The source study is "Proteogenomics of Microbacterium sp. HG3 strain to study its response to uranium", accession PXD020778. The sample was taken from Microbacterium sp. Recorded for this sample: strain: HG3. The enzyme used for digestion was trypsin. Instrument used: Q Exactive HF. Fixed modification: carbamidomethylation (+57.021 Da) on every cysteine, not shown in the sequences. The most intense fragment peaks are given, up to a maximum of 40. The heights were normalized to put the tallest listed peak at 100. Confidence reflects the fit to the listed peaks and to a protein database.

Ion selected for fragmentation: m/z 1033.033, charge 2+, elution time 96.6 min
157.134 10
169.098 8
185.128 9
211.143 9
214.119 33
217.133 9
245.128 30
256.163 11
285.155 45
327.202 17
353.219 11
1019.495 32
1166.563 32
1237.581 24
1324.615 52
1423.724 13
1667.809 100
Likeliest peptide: IAAAAPFVSAFGVATECGIGR, probable, 90%
PTMs: only the fixed ones
Elemental formula: C92H145N25O27S
Monoisotopic mass: 2064.0462 Da
Matched intensity: 96%
Precursor neutral mass: 2064.051 Da
Interpreted peaks: 157.134 a2, 169.098 AP internal, 185.128 b2, 214.119 AAA internal, 217.133 PF-CO internal, 245.128 PF internal, 256.163 b3, 285.155 AAAA internal, 327.202 b4, 1019.495 y10, 1166.563 y11, 1237.581 y12, 1324.615 y13, 1423.724 y14, 1667.809 y16